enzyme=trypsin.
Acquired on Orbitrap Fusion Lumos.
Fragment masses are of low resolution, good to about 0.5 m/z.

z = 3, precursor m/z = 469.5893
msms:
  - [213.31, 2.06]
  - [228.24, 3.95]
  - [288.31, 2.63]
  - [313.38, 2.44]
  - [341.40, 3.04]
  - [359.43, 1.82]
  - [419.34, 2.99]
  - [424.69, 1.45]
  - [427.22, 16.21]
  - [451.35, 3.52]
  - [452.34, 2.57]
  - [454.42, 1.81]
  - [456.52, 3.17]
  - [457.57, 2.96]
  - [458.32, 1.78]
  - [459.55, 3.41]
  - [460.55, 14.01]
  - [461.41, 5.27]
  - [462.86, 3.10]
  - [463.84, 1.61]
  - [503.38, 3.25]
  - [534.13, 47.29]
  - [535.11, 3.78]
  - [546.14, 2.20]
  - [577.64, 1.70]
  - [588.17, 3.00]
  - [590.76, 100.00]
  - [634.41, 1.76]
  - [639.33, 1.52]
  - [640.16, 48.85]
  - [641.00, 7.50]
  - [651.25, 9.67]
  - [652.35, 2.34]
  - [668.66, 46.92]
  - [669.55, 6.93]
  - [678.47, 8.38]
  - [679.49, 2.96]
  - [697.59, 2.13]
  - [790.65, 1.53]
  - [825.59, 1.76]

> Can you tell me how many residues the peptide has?
Number of residues: 13.

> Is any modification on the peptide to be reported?
None to report.

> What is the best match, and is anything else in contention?
AGVLFESLEDAKK 99%

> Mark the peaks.
790.65 -> y7, 460.55 -> y8^2+ +E, 534.13 -> y9^2+ +F, 590.76 -> y10^2+ +L, 640.16 -> y11^2+ +V, 427.22 -> y11^3+, 668.66 -> y12^2+ +G, 228.24 -> b3 +AGV, 341.40 -> b4 +L, 313.38 -> a4